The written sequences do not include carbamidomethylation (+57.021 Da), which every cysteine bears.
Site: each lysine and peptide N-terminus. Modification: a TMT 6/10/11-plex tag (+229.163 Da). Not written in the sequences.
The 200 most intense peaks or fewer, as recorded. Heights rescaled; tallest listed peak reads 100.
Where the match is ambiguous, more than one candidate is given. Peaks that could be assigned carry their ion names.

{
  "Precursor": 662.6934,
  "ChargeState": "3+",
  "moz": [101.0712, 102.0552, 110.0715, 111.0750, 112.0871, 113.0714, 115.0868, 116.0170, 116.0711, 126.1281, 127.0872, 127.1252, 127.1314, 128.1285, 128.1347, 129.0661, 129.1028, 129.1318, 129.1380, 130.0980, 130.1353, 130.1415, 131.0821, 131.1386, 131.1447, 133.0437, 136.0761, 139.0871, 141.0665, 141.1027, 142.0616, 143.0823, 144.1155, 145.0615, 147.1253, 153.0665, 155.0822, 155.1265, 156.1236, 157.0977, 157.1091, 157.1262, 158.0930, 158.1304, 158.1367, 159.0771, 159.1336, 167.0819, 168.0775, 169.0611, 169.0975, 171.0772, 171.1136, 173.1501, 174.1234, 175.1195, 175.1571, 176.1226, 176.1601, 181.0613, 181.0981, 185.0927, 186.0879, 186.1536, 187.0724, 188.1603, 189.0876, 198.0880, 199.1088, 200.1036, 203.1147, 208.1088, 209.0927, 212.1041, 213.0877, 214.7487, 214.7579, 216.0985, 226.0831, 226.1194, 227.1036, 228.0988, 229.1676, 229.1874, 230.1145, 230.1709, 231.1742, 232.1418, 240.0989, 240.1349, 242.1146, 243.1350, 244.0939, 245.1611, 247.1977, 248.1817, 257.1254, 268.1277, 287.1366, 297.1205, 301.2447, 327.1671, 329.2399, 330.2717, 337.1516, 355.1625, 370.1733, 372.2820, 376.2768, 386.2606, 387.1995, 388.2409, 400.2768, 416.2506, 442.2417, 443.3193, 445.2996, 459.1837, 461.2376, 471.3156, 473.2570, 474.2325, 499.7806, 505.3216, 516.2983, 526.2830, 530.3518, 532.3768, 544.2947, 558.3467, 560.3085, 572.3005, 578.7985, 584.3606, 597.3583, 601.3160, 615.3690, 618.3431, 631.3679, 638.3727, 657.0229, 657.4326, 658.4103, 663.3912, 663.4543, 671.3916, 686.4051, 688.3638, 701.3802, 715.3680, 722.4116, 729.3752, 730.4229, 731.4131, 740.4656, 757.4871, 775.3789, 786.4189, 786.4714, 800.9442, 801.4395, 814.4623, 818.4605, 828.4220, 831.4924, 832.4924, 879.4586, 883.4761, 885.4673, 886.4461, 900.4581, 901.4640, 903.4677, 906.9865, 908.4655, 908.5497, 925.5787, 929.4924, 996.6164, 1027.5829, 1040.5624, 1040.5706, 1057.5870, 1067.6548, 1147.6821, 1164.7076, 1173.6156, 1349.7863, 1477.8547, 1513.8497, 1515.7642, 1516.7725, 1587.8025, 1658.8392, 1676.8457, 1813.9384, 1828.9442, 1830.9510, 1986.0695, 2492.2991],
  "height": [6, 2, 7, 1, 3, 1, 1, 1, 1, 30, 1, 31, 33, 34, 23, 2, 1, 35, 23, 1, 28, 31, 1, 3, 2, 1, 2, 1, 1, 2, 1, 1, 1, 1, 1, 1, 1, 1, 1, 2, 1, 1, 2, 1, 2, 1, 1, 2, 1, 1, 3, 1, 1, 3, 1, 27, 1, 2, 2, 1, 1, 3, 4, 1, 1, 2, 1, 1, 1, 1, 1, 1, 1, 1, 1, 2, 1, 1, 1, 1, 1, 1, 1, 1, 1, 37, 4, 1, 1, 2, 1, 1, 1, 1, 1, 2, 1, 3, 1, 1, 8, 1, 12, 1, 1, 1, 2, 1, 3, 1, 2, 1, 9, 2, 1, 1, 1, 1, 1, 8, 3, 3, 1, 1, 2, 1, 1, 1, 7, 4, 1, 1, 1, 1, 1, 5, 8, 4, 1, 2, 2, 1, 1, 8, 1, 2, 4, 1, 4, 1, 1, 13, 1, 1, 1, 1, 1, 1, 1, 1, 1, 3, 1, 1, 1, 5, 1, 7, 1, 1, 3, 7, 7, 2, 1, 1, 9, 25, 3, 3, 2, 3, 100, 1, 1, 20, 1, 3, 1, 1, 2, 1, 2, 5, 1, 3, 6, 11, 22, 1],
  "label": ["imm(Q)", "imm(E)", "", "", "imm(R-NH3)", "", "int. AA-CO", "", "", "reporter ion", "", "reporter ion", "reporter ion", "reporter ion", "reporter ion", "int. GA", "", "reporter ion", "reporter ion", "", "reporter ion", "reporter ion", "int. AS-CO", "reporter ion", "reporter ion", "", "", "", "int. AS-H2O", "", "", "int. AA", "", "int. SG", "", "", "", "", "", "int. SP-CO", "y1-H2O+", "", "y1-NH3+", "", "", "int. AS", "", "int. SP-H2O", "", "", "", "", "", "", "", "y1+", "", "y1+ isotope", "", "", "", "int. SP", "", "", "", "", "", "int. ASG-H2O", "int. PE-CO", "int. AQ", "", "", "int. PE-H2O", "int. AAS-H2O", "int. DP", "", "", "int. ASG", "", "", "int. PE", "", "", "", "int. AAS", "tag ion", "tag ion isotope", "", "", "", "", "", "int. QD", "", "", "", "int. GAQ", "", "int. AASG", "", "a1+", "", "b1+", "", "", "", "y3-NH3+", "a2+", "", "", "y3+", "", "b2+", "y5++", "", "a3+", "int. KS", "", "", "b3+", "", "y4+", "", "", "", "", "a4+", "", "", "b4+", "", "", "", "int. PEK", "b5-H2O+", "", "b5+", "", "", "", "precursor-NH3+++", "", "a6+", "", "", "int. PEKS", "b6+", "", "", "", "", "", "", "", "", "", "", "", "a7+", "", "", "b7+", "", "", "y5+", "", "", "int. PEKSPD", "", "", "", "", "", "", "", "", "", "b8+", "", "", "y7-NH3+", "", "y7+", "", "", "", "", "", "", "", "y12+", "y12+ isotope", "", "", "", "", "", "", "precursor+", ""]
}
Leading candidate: VAASGAQDPEKSPDR [secure]
Mods: only the fixed ones
Chemical formula: C78[13C]8H142N22[15N]2O29
Monoisotopic mass: 1985.0584 Da
Error: +0.0 ppm
Share of listed intensity explained: 72%
Source protein: Centrosome and spindle pole-associated protein 1 (CSPP1, Q1MSJ5)
Location: 448-462
Organism: Homo sapiens
Precursor neutral mass: 1985.058 Da
Residues the ladder does not order: P9-E10, P13-D14

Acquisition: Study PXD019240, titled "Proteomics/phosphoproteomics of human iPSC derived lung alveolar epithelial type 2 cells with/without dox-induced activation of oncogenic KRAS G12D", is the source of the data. The origin of the sample is Homo sapiens. Conditions of this sample: strain: iPSC line with NKX2-1 GFP and SFTPC tdTomato reporters; material: iPSC-derived alveolar epithelial type 2 cells; genotype: doxycycline-inducible KRAS G12D in AAVS1; extract: whole proteome; tmt mix: doxycycline vs vehicle. The protease here was trypsin. Source instrument: Q Exactive HF-X. Fragment peaks have been charge-reduced to 1+ wherever their charge could be determined.